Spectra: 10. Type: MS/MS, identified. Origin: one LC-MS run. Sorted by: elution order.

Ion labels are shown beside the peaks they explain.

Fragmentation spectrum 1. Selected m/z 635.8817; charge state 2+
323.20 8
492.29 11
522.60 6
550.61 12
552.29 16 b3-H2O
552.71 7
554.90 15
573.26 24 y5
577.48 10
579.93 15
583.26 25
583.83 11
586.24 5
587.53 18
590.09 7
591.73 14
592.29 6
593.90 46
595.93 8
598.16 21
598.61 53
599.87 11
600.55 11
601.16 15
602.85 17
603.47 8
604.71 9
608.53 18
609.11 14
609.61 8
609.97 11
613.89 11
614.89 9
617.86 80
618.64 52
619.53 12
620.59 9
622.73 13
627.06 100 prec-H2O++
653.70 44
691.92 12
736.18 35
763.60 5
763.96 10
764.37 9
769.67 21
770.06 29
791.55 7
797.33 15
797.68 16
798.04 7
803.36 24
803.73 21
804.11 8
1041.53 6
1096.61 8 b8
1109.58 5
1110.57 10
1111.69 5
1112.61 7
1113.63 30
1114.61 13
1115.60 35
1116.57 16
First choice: (+304.21)-GHAQTLAIR (90%)
PTMs: a TMTpro tag on the N-terminus; Precursor neutral mass: 1269.749 Da

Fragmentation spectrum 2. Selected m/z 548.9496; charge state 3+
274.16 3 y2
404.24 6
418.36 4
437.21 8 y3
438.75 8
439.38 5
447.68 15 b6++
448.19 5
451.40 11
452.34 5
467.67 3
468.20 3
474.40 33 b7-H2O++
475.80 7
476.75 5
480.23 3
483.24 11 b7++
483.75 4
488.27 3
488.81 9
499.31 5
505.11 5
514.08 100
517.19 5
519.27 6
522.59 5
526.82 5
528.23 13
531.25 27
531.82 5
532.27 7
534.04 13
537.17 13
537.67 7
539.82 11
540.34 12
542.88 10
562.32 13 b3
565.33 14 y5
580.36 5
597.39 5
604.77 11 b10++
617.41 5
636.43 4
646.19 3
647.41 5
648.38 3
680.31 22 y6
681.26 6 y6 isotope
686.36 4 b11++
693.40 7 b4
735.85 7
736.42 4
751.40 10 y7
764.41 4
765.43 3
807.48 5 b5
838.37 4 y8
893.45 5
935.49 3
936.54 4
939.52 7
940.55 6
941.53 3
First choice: (+304.21)-SVAMNSADGAYVR (99%)
PTMs: a TMTpro tag on the N-terminus; Precursor neutral mass: 1643.827 Da

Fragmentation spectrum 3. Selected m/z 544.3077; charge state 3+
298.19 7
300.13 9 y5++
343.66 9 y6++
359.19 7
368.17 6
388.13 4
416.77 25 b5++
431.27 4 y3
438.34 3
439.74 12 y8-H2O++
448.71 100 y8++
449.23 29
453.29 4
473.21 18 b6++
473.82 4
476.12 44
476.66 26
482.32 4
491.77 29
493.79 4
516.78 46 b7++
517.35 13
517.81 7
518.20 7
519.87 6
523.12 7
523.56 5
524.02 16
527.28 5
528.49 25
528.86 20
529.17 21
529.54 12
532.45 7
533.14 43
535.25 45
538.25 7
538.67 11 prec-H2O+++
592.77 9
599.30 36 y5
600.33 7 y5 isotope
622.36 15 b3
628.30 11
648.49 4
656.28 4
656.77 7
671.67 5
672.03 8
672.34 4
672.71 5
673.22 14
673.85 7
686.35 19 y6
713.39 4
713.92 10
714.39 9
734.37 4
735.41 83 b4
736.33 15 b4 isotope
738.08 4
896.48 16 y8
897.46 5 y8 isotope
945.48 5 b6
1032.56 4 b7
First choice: (+304.21)-TDTLPLSPAQQR (90%)
PTMs: a TMTpro tag on the N-terminus; Precursor neutral mass: 1629.901 Da

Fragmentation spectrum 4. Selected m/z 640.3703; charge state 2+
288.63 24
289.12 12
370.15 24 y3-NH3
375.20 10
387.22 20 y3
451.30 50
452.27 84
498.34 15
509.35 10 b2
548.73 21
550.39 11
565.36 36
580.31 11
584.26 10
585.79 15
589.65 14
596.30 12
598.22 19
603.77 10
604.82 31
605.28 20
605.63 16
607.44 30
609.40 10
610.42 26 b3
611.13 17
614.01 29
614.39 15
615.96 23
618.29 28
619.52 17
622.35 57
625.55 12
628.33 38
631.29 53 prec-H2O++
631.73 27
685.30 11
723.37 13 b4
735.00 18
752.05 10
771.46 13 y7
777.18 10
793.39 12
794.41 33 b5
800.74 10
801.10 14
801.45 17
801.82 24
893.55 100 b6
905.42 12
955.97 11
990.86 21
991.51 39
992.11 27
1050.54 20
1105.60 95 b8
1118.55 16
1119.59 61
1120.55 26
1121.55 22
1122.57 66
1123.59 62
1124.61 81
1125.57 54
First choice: (+304.21)-GFTLAVPDR (98%)
PTMs: a TMTpro tag on the N-terminus; Precursor neutral mass: 1278.726 Da

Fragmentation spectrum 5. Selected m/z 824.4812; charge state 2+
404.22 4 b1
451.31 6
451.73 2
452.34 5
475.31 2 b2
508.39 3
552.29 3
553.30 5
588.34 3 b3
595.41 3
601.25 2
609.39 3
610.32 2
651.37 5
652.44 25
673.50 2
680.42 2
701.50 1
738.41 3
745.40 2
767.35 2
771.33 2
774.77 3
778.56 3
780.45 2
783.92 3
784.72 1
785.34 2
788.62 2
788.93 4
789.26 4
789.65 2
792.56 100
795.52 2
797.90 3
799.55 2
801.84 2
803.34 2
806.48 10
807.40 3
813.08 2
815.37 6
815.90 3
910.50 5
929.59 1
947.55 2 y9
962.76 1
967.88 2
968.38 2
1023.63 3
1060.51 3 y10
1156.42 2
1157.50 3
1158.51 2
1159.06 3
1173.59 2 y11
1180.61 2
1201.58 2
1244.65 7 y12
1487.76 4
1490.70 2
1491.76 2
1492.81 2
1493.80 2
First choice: (+304.21)-VAIINNGALGM(+15.99)VR (90%)
PTMs: a TMTpro tag on the N-terminus and oxidation on M11; Precursor neutral mass: 1646.948 Da

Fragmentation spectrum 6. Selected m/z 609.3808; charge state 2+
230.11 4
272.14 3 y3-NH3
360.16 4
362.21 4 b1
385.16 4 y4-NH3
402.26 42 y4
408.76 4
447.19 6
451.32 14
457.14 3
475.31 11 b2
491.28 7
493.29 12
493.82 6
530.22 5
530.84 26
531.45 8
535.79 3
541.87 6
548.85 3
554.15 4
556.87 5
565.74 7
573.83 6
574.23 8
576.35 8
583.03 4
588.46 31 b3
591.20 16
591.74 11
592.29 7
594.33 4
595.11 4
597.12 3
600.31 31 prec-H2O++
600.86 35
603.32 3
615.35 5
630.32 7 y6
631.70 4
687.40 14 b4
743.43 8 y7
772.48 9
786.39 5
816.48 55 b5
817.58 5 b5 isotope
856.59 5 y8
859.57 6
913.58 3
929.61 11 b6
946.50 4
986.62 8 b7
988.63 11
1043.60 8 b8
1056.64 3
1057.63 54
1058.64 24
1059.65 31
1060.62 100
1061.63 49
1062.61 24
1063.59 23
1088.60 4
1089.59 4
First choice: (+304.21)-GLIVELGGR (99%)
PTMs: a TMTpro tag on the N-terminus; Precursor neutral mass: 1216.747 Da

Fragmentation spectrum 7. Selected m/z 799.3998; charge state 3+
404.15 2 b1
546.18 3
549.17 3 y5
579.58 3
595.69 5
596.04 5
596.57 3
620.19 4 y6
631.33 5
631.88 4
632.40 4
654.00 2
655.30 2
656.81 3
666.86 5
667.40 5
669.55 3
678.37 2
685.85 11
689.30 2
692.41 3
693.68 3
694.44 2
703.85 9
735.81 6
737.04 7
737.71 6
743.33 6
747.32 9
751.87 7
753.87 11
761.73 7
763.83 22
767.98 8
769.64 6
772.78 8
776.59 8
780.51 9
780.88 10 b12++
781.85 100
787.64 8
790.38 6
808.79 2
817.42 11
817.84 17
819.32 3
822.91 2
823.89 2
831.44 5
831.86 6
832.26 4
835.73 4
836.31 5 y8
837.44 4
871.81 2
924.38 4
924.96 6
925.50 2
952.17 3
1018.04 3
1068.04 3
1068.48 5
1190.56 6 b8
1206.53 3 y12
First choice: (+304.21)-VNDTDELVAADLTDADATSR (90%)
PTMs: a TMTpro tag on the N-terminus; Precursor neutral mass: 2395.178 Da

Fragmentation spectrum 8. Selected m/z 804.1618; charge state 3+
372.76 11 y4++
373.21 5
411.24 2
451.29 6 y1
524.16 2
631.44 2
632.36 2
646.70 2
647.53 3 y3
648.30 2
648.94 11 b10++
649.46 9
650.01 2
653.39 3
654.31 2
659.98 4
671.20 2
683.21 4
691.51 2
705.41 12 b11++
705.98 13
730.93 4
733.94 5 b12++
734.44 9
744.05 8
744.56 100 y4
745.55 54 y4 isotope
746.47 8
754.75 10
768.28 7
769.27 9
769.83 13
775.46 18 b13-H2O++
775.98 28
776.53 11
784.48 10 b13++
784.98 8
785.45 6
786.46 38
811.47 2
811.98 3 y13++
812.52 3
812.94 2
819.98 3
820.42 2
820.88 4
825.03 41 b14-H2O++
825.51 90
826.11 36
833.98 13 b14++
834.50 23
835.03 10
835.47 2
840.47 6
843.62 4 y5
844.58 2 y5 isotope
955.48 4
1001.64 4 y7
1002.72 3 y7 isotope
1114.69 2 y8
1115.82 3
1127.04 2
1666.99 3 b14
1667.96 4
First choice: (+304.21)-LVAISHASNVLGTVPPVK(+304.21) (90%)
PTMs: a TMTpro tag on the N-terminus and a TMTpro tag on K18; Precursor neutral mass: 2409.464 Da

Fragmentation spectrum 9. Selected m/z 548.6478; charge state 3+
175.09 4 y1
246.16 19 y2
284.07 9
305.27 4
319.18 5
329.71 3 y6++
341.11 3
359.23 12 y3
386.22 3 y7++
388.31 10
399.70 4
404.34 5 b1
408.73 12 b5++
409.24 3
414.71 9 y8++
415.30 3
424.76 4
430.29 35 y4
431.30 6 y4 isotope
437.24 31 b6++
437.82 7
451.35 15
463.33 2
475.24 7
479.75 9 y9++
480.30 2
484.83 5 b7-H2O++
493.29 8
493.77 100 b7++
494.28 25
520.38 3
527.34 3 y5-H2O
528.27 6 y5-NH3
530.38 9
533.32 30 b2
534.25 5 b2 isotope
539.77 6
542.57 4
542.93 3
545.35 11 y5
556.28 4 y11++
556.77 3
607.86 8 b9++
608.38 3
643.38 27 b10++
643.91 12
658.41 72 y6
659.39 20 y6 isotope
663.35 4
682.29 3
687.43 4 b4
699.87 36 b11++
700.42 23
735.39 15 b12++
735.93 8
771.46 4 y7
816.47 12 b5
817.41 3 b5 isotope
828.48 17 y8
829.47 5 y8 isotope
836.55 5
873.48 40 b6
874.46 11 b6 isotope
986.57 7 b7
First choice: (+304.21)-VEPGEGLLDALAR (99%)
PTMs: a TMTpro tag on the N-terminus; Precursor neutral mass: 1642.922 Da

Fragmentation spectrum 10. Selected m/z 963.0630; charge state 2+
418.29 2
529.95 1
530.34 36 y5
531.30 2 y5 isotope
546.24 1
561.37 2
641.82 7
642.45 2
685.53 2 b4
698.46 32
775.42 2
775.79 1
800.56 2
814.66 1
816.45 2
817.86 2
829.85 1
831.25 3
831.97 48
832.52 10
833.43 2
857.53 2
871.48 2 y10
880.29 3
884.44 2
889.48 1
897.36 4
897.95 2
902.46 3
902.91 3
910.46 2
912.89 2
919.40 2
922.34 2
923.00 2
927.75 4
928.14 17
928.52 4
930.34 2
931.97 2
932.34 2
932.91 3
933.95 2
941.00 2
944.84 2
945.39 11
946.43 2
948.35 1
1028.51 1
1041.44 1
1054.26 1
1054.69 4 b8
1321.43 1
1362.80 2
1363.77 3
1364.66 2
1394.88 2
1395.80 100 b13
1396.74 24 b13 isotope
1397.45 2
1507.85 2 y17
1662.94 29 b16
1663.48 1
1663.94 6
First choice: (+304.21)-LGPLAQGLGGGGIPGLPF (90%)
PTMs: a TMTpro tag on the N-terminus; Precursor neutral mass: 1924.111 Da

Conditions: The sample derives from Streptomyces formicae. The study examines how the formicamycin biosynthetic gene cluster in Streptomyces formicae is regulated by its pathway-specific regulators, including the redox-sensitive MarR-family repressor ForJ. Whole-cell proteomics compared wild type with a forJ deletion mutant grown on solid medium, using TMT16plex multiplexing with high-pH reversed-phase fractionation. Recorded for this sample: material: whole-cell biomass; medium: SFM agar; time: 5 days growth. Digestion protease: trypsin. These are CID spectra acquired on Orbitrap Eclipse. Fragment tolerance: 0.5 m/z.